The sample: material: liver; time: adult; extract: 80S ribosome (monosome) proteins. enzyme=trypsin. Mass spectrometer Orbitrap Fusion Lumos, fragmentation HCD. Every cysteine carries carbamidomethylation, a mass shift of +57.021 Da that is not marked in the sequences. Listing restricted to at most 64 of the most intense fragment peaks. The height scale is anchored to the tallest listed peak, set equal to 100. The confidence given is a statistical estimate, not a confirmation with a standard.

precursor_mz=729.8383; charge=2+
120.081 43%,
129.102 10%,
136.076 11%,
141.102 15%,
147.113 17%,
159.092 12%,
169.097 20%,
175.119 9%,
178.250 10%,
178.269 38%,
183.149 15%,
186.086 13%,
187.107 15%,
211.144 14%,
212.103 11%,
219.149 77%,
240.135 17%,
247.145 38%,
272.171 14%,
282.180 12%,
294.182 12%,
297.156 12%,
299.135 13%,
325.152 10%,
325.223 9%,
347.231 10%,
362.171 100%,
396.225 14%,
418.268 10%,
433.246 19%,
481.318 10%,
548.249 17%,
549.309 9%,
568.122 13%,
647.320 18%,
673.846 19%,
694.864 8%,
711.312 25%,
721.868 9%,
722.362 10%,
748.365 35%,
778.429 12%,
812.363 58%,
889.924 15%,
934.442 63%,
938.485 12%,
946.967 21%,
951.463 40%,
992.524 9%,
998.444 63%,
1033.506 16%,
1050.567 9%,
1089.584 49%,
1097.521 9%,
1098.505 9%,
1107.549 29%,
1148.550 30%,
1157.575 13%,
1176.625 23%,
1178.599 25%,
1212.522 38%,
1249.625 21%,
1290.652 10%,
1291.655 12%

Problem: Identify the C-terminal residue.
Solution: Arginine (R)

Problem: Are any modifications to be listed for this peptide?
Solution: Yes, report oxidation on M9.

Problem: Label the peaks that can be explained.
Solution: 175.12 is y1 +R; 272.17 is y2 +P; 548.25 is y4 +EM[+15.9949]; 711.31 is y5 +Y; 812.36 is y6 +T; 998.44 is y7 +W; 1097.52 is y8 +V; 1212.52 is y9 +D; 247.15 is b2 +FV; 362.17 is b3 +D; 647.32 is b5 +VW; 748.37 is b6 +T; 934.44 is y7-CH4SO; 1033.51 is y8-CH4SO; 219.15 is a2; 120.08 is imm(F); 136.08 is imm(Y); 159.09 is imm(W)

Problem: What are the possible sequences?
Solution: FVDVWTYEM[+15.9949]PR
Conf.: 0.99